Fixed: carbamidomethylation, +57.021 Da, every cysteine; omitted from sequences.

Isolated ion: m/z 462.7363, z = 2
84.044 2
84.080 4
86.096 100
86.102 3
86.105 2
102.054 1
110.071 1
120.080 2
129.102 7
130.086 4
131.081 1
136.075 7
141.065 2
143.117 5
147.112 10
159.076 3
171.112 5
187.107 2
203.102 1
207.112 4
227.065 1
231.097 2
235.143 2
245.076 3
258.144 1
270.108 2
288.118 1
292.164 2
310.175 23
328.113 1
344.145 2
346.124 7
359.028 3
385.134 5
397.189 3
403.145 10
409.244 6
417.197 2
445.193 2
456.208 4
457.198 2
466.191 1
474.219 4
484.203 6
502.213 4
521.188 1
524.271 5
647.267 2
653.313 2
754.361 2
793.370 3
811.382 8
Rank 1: KEEEVPPP - tentative, 45% / DEKELYK - doubtful, 10%
More than one peptide fits the precursor and some of the fragments.
Fragment annotation (top candidate):
310.175	y3
409.244	y4
258.144	b2
292.164	y3-18
84.044	imm E-18
84.080	imm K-17
102.054	imm E

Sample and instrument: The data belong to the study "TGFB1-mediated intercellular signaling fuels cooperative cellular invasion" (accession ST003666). Sample from Homo sapiens. Sample conditions: material: conditioned medium; strain: leader subpopulation. The enzyme used for digestion was trypsin. Measured on Thermo Orbitrap Fusion Lumos Tribrid (HCD).